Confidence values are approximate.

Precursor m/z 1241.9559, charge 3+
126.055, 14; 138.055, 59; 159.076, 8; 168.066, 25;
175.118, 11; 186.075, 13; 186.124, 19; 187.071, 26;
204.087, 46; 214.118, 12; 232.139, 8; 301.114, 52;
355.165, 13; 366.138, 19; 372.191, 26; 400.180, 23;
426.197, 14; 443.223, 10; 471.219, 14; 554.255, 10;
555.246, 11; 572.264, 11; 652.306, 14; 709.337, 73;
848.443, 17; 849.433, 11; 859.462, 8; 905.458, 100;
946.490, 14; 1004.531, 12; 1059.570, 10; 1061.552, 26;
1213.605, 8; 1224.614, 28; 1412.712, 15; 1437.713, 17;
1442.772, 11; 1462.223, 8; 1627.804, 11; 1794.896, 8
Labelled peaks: [(159.076, "a2"), (175.118, "y1"), (186.124, "int. NV-CO"), (187.071, "b2"), (214.118, "int. NV"), (232.139, "y2"), (301.114, "b3"), (400.180, "b4"), (443.223, "a5"), (471.219, "b5"), (554.255, "b6-H2O"), (555.246, "b6-NH3"), (572.264, "b6"), (709.337, "y6"), (905.458, "y8"), (1004.531, "y9"), (1061.552, "y10"), (1224.614, "y11"), (1437.713, "y13"), (1794.896, "y16")]
Best candidate: GENVATTEVADIVGLVDFVEEVNVYGVPVPGH[+57.0215]EGR - 30% or GENVATTEVADIVGLVDFVEEVNVYGVPVPGHE[+57.0215]GR - 5%

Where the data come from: The sample was prepared from Mus musculus. Experimental condition: genotype: wild type; material: kidney; extract: integral membrane fraction (carbonate-extracted); time: adult. Enzyme used for proteolysis: trypsin.